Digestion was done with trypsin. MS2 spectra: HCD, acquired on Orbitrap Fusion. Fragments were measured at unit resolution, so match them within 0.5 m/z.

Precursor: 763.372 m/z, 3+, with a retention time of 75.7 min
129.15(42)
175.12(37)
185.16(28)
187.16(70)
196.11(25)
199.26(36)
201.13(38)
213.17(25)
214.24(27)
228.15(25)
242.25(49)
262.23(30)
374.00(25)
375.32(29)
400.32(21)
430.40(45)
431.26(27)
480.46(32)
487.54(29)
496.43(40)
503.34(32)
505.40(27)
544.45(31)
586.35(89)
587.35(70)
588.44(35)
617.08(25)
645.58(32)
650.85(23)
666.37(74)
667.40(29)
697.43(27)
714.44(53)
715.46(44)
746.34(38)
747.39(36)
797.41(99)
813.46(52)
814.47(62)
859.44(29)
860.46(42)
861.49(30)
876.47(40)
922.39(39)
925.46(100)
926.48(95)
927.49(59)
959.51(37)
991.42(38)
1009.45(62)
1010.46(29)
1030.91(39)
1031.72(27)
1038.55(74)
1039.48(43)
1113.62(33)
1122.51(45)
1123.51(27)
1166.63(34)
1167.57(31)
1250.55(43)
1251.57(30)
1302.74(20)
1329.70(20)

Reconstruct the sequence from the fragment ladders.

The precursor's neutral mass is 2287.094 Da, given m/z 763.372 and charge 3+.

Starting from water plus a proton (19.018), the y series reads from the C-terminus:
y1 175.12: +156.10 = R
y2 262.23: +87.11 = S
y3 375.32: +113.09 = L/I
y4 503.34: +128.02 = K/Q
y5 666.37: +163.03 = Y
y6 797.41: +131.04 = M
y7 925.46: +128.05 = K/Q
y8 1038.55: +113.09 = L/I
y9 1166.63: +128.08 = K/Q
Subtracting the last y ion from MH+: 1121.47 = a gap that this step does not resolve

b ions read from the N-terminal end; the starting point is a proton (1.007):
b ion 922.39: +921.38 = a gap that this step does not resolve
b ion 1009.45: +87.06 = S
b ion 1122.51: +113.06 = L/I
b ion 1250.55: +128.04 = K/Q

From these steps alone: [gap 921.38]SL(K/Q)L(K/Q)MY(K/Q)LSR. L is written for L/I.

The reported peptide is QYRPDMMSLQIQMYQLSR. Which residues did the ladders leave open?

921.38 = QYRPDMM (calculated 921.384)
The peptide's calculated mass is 2287.091 Da.

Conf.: 99%
Annotation: 925.46: y7, 797.41: y6, 1038.55: y8, 666.37: y5, 1009.45: b8, 1122.51: b9, 1039.48: y8 isotope, 1250.55: b10, 922.39: b7, 991.42: b8-H2O, 746.34: b12^2, 175.12: y1, 1166.63: y9, 503.34: y4, 262.23: y2, 1251.57: b10 isotope, 375.32: y3, 667.40: y5 isotope, 1010.46: b8 isotope, 1123.51: b9 isotope, 505.40: b8^2